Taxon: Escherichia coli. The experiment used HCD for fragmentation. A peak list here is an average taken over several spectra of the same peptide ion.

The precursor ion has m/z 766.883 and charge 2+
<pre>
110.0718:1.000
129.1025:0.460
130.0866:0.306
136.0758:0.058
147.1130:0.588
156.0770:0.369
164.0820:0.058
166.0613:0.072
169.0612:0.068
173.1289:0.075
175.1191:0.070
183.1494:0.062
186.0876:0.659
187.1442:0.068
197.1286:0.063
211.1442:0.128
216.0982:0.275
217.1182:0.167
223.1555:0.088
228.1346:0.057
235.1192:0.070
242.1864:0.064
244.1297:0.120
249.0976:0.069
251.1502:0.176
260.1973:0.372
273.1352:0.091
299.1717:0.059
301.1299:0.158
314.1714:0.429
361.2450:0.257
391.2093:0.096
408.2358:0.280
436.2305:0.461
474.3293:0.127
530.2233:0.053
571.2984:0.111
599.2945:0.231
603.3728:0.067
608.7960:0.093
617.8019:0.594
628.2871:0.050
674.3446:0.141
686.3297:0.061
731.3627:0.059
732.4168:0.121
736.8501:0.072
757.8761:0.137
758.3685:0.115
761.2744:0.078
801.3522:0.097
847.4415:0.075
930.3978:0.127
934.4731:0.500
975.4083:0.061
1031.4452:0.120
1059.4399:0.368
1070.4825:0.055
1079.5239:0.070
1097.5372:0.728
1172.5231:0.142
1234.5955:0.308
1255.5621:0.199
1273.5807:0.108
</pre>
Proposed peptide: ANIHYSDEELTLK (confidence 0.99)
PTMs: none; Molecular formula: C67H105N17O24; Monoisotopic mass: 1531.7518 Da; Intensity explained: 80%
Peak labels: 110.0718 -> immonium H; 129.1025 -> y1-H2O; 130.0866 -> y1-NH3; 136.0758 -> immonium Y; 147.1130 -> y1; 169.0612 -> b2-NH3; 186.0876 -> b2; 223.1555 -> int IH-CO; 228.1346 -> int NI; 242.1864 -> y2-H2O; 251.1502 -> int IH; 260.1973 -> y2; 273.1352 -> int HY-CO; 299.1717 -> b3; 301.1299 -> int HY; 361.2450 -> y3; 408.2358 -> a4; 436.2305 -> b4; 474.3293 -> y4; 530.2233 -> b9^2; 571.2984 -> a5; 599.2945 -> b5; 603.3728 -> y5; 608.7960 -> y10-H2O^2; 617.8019 -> y10^2; 628.2871 -> b11-H2O^2; 674.3446 -> y11^2; 686.3297 -> b6; 731.3627 -> y12^2; 732.4168 -> y6; 757.8761 -> prec-H2O^2; 758.3685 -> prec-NH3^2; 801.3522 -> b7; 847.4415 -> y7; 930.3978 -> b8; 934.4731 -> y8; 1031.4452 -> a9; 1059.4399 -> b9; 1079.5239 -> y9-H2O; 1097.5372 -> y9; 1172.5231 -> b10; 1234.5955 -> y10; 1255.5621 -> b11-H2O; 1273.5807 -> b11